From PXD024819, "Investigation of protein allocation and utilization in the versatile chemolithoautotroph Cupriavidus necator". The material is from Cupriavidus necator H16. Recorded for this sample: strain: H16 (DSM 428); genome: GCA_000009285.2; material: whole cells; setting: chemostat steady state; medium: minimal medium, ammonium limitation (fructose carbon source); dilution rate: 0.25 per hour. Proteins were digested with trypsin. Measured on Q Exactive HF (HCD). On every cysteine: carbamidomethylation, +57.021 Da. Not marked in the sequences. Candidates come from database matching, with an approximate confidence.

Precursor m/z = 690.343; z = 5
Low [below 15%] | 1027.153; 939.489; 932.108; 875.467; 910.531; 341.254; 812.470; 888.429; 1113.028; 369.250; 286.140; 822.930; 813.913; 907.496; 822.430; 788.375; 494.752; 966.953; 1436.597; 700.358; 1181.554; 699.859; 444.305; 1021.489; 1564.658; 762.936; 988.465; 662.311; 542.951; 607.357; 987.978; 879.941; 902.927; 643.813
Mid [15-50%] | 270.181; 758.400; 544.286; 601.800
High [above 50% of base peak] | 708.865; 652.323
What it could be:
1) LGVVN[Deamidated]GLMTTVHSYTN[Deamidated]DQVLTDVYHEDLRR: high, 85%
2) something unlisted: very low, 15%
Monoisotopic mass: 3446.6776 Da; Cleavages seen: 16 of 29; Source protein: Glyceraldehyde-3-phosphate dehydrogenase, plasmid (cbbGP, P50322); Species: Cupriavidus necator; Residues the ladder does not order: L1-V3, N5-L7, T9-V11, S13-Y14, T15-N16, Y24-D27, L28-R30
Assigned peaks: 270.181 -> b3, 286.140 -> internal N[Deamidated]GL, 341.254 -> a4, 369.250 -> b4, 444.305 -> y3, 494.752 -> y7++, 544.286 -> y8++, 601.800 -> y9++, 643.813 -> y10-NH3++, 652.323 -> y10++, 699.859 -> y11-H2O++, 700.358 -> y11-NH3++, 708.865 -> y11++, 758.400 -> y12++, 813.913 -> y13-NH3++, 822.430 -> y13++, 822.930 -> y13++ M+1, 879.941 -> y14++, 888.429 -> y22+++, 902.927 -> b17++, 932.108 -> y23+++, 966.953 -> b18++, 987.978 -> y16++, 1027.153 -> y26+++, 1113.028 -> y18++, 1181.554 -> y19++